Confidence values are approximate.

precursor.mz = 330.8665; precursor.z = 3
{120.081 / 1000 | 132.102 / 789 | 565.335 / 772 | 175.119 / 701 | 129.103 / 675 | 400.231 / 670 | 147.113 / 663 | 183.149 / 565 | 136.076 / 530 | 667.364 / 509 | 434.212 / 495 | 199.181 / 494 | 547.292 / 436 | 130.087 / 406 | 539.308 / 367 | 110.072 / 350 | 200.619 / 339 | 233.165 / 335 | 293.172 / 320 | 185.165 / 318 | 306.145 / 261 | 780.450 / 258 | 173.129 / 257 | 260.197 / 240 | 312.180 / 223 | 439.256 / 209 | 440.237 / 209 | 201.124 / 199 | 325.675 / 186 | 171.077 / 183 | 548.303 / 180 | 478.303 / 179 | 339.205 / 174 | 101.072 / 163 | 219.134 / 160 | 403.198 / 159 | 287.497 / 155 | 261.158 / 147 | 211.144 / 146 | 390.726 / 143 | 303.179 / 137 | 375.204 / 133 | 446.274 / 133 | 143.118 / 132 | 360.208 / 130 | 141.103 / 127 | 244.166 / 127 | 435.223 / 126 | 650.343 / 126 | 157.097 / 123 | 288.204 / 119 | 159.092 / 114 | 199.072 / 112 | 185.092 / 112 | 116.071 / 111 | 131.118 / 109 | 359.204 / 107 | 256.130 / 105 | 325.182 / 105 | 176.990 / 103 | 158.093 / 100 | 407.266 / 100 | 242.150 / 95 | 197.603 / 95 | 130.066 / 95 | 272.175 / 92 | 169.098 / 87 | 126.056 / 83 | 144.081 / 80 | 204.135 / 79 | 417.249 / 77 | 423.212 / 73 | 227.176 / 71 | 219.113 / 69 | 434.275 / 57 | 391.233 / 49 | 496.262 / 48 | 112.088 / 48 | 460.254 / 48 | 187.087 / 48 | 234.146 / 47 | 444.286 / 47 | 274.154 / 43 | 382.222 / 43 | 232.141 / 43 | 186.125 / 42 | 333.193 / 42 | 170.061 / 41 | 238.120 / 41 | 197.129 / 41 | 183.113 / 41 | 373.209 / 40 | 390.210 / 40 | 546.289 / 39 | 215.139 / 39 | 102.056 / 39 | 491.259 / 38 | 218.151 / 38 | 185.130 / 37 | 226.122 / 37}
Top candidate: LPLQVQHR
Confidence: secure, 99%
Chemical formula: C44H75N15O11; Calculated mass: 989.5770 Da; Precursor error: +0.6 ppm; Intensity explained: 29%; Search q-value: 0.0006; Measured neutral mass: 989.578 Da; Order not shown by the fragments: none
Fragment matches: 175.119 (y1); 400.231 (b7-NH3²⁺); 183.149 (a2); 667.364 (y5); 539.308 (y4); 110.072 (imm. H); 293.172 (y7³⁺); 780.450 (y6); 312.180 (y2); 439.256 (y7²⁺); 440.237 (y3); 325.675 (y5-NH3²⁺); 339.205 (internal PLQ); 101.072 (imm. Q); 211.144 (b2); 390.726 (y6²⁺); 650.343 (y5-NH3); 158.093 (y1-NH3); 423.212 (y3-NH3); 434.275 (b4-H2O); 112.088 (imm. R-NH3)

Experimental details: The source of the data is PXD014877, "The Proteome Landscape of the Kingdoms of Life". Automated in-StageTip (PreOmics iST) lysis, reduction and alkylation at 95 °C, trypsin/LysC digestion; eukaryotic peptides fractionated into 8 high-pH reversed-phase fractions; nanoLC on uPAC micropillar columns, label-free DDA on Q Exactive HF-X. The sample: organism: Gallus gallus; fraction: high-pH fraction 7. The digesting enzyme was trypsin. Fragmentation method: HCD.